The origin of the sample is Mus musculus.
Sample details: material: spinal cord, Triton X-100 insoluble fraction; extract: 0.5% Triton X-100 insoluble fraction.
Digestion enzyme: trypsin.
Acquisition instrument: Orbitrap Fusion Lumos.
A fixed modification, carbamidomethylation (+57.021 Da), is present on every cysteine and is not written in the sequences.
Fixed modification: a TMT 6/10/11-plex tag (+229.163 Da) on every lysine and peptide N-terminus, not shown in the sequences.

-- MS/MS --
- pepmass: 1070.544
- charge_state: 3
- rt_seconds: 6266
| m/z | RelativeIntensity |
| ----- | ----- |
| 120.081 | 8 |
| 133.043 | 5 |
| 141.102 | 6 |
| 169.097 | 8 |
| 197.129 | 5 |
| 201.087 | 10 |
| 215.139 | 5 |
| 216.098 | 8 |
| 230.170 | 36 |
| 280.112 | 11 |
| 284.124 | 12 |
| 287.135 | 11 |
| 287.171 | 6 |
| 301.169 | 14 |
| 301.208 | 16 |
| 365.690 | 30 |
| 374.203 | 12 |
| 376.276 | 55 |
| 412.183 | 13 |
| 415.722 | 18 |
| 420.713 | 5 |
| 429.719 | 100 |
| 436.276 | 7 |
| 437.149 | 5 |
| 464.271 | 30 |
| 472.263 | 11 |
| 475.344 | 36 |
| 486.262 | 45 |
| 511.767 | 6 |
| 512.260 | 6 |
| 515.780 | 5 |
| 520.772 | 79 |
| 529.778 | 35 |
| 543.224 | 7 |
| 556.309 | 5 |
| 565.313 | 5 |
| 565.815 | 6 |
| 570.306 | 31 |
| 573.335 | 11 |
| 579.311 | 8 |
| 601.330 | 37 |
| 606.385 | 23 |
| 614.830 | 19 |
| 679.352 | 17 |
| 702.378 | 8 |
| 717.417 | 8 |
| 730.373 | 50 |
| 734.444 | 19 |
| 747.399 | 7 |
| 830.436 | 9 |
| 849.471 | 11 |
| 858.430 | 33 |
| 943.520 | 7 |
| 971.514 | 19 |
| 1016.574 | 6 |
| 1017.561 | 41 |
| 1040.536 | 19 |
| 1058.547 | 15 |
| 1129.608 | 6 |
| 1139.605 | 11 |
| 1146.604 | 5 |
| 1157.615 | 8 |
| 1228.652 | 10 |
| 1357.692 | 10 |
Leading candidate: AYHEQLSVAEITNACFEPAN[+0.9840]QMVK
Conf.: 0.99
Modifications: deamidation on N20
Elemental formula: C135[13C]8H223N33[15N]2O44S2
Bond coverage: 17 of 23
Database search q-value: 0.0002
Precursor neutral mass: 3208.610 Da
Peak labels: 429.719 -> b(5)++ | 520.772 -> b(7)-H2O++ | 376.276 -> y(1)+ | 730.373 -> b(4)+ | 486.262 -> b(6)++ | 1017.561 -> y(7)+ | 601.330 -> b(3)+ | 475.344 -> y(2)+ | 230.170 -> tag ion | 529.778 -> b(7)++ | 858.430 -> b(5)+ | 570.306 -> b(8)-H2O++ | 365.690 -> b(4)++ | 464.271 -> b(2)+ | 606.385 -> y(3)+ | 1040.536 -> b(7)-H2O+ | 614.830 -> b(9)++ | 971.514 -> b(6)+ | 734.444 -> y(4)+ | 679.352 -> b(10)++ | 301.208 -> b(1)+ | 1058.547 -> b(7)+ | 301.169 -> b(3)++ | 412.183 -> int PAN[+0.9840]Q | 284.124 -> int PAN[+0.9840] | 1139.605 -> b(8)-H2O+ | 573.335 -> a(3)+ | 849.471 -> y(5)+ | 287.135 -> int TNA | 1228.652 -> b(9)+ | 201.087 -> int AE | 1357.692 -> b(10)+ | 830.436 -> a(5)+ | 717.417 -> y(4)-NH3+ | 216.098 -> int TN | 579.311 -> b(8)++ | 702.378 -> a(4)+ | 120.081 -> imm. F | 1157.615 -> b(8)+ | 169.097 -> int PA | 436.276 -> a(2)+ | 543.224 -> int PAN[+0.9840]QM | 943.520 -> a(6)+ | 141.102 -> int PA-CO | 197.129 -> int IT-H2O | 1146.604 -> y(8)+ | 133.043 -> imm. C(cam) | 437.149 -> int CFE | 215.139 -> int IT | 420.713 -> b(5)-H2O++